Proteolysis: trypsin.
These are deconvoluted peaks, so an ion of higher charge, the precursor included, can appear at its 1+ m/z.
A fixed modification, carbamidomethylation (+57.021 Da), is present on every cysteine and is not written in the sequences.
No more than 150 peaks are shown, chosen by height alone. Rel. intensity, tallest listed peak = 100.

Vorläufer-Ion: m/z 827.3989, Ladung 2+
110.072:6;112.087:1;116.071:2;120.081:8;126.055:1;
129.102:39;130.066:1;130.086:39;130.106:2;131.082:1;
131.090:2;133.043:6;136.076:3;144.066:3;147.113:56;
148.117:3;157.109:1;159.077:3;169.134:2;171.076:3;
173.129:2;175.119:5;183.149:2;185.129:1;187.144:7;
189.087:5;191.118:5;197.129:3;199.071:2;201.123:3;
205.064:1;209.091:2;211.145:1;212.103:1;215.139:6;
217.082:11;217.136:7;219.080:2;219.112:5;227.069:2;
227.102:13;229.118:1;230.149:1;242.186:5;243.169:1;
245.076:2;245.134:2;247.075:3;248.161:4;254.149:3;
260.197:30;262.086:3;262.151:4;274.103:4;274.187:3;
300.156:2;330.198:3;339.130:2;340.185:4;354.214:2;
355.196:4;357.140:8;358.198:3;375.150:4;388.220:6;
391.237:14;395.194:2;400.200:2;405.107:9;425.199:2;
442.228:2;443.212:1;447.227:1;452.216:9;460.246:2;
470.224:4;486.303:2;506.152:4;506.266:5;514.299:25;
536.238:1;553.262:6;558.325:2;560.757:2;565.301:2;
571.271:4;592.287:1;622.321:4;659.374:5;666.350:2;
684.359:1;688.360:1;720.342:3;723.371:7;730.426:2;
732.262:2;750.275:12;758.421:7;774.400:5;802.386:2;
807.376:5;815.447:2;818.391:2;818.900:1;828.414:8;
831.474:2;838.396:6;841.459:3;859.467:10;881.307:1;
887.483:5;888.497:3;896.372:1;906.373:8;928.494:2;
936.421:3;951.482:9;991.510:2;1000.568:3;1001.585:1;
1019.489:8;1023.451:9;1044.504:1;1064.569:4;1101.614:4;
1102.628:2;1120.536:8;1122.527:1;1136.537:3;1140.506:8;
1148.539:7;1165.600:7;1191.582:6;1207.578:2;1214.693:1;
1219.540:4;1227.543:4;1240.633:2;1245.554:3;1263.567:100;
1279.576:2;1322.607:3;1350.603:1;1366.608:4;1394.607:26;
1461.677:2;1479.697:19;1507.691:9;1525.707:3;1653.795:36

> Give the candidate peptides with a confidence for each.
(+42.01)-TTIRPFTCEDMLK
Certainty: 0.99

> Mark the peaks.
imm R-NH3 (112.087), a1 (116.071), imm F (120.081), y1-H2O (129.102), y1-NH3 (130.086), y1-H2O M+1 (130.106), y1-NH3 M+1 (131.090), imm C(cam) (133.043), b1 (144.066), y1 (147.113), y1 M+1 (148.117), int(TI-CO) (187.144), int(TI-H2O) (197.129), int(TI) (215.139), int(ED-CO) (217.082), int(ML-CO) (217.136), int(DM-CO) (219.080), int(ED-H2O) (227.069), b2-H2O (227.102), y2-H2O (242.186), y2-NH3 (243.169), int(ED) (245.076), int(ML) (245.134), int(DM) (247.075), y2 (260.197), int(TC) (262.086), a3 (330.198), b3-H2O (340.185), b3 (358.198), y3 (391.237), int(CED) (405.107), a4 (486.303), int(TCED) (506.152), y4 (506.266), b4 (514.299), a6 (730.426), int(PFTCED) (750.275), b6 (758.421), p-H2O++ (818.391), a7 (831.474), b7-H2O (841.459), b7 (859.467), b8 (1019.489), y9 (1140.506), b9 (1148.539), b10-H2O (1245.554), b10 (1263.567), y10-NH3 (1279.576), a11 (1366.608), b11 (1394.607), a12 (1479.697), b12 (1507.691), p (1653.795)

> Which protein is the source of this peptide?
N-alpha-acetyltransferase 20 (LOC118267522, A0A2H1VLF8, Spodoptera frugiperda), residues 2 to 14.

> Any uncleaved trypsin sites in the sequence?
The peptide contains none.

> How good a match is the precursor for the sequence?
Expected m/z 827.4024; deviation -4.2 ppm.

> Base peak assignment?
m/z 1263.567 is labelled b10, which refers to the first 10 residues (TTIRPFTCED), charge 1+.